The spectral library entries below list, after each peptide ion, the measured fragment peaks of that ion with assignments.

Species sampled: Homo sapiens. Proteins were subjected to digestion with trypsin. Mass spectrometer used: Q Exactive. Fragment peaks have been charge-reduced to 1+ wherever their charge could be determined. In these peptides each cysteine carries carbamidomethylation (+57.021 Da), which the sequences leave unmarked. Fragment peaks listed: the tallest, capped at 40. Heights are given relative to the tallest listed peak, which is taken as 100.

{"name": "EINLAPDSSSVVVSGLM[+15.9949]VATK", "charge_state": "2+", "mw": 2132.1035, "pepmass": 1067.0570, "ions": [[168.065, 10.2], [197.128, 15.0], [200.139, 20.8, "int IN-28"], [204.086, 16.5], [213.087, 9.7, "int PD"], [215.138, 17.1, "a2"], [225.123, 20.9, "b2-18"], [228.134, 46.2, "int IN"], [243.133, 12.4, "b2"], [269.149, 4.8], [274.092, 7.9], [299.171, 24.7, "int NLA"], [300.118, 5.3, "int PDS"], [314.170, 9.8], [319.197, 9.0, "y3"], [339.166, 89.4, "b3-18"], [357.176, 100.0, "b3"], [366.139, 4.6], [369.211, 11.2], [383.191, 13.5], [424.255, 22.8], [428.214, 45.7], [442.269, 16.0], [452.248, 17.4, "b4-18"], [470.259, 37.7, "b4"], [513.303, 8.2, "a5"], [541.298, 15.0, "b5"], [555.243, 10.6], [565.299, 9.1, "y5"], [573.249, 5.0, "int PDSSSV"], [735.401, 4.9, "y7"], [758.441, 11.7, "y8-64"], [822.436, 32.5, "y8"], [844.457, 10.2], [857.505, 7.6, "y9-64"], [921.505, 18.1, "y9"], [1020.578, 20.9, "y10"], [1528.815, 58.7, "y16-64"], [1592.820, 96.4, "y16"], [1663.853, 7.6, "y17"]]}
Assignment confidence: 0.99